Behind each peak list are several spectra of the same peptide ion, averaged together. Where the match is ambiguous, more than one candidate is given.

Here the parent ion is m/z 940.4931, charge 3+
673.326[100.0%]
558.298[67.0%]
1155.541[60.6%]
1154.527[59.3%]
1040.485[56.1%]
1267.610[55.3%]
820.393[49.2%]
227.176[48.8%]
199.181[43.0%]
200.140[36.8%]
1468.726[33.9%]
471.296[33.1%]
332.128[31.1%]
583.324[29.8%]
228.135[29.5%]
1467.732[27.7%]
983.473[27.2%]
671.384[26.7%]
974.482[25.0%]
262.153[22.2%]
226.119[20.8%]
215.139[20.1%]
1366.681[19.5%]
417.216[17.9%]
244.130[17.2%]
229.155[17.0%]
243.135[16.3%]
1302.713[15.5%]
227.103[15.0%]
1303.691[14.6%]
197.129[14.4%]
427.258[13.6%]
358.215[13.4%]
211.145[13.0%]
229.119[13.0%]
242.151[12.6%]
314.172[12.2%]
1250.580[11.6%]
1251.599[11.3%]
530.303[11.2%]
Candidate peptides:
* IIMAEIPSLLGN[Deamidated]VTVINGYFPQGESR	99%
Calculated mass: 2818.4575 Da
Backbone bonds with an ion: 13 of 25
Stretches of unproven order: A4-E5, P7-V13, P21-E24, S25-R26
Fragment annotation: 199.18: a2; 200.14: internal-IN-CO; 211.15: internal-IP; 215.14: internal-EI-CO; 226.12: internal-PQ; 227.18: b2; 228.14: internal-IN; 243.14: internal-EI; 262.15: y2; 314.17: internal-AEI; 332.13: internal-MAE; 358.22: b3; 530.30: a5; 558.30: b5; 671.38: b6; 673.33: y6; 820.39: y7; 983.47: y8; 1040.49: y9; 1154.53: y10; 1155.54: y10 iso1; 1250.58: y11-NH3; 1251.60: y11-NH3 iso1; 1267.61: y11; 1366.68: y12; 1467.73: y13; 1468.73: y13 iso1

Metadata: Organism(s): Escherichia coli. For these spectra the fragmentation method was HCD.